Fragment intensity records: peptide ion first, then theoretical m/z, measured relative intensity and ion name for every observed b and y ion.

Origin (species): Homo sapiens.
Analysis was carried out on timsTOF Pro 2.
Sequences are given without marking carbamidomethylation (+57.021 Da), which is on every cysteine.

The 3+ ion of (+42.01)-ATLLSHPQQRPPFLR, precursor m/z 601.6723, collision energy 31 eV
215.103 <361> (b2)
328.187 <265> (b3)
441.271 <307> (b4)
521.301 <324> (y8^2+)
528.303 <322> (b5)
569.828 <276> (y9^2+)
629.377 <285> (y5)
638.357 <404> (y10^2+)
681.873 <999> (y11^2+)
738.415 <891> (y12^2+)
794.957 <339> (y13^2+)
845.481 <239> (y14^2+)

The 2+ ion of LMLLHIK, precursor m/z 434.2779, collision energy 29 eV
397.256 <532> (y3)
510.340 <580> (y4)
608.359 <610> (b5)
623.424 <999> (y5)
754.464 <814> (y6)

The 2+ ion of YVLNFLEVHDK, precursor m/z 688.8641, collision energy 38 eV
399.199 <865> (y3)
498.267 <550> (y4)
627.310 <999> (y5)
637.334 <275> (b5)
740.394 <449> (y6)
887.462 <349> (y7)
1001.505 <771> (y8)
1114.589 <758> (y9)
1115.588 <711> (b9)

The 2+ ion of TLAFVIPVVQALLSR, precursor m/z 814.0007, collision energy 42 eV
286.176 <631> (b3)
433.245 <999> (b4)
532.313 <686> (b5)
645.397 <430> (b6)
687.415 <402> (y6)
786.483 <843> (y7)
885.552 <380> (y8)
982.604 <882> (y9)
1095.688 <497> (y10)
1194.757 <273> (y11)
1341.825 <659> (y12)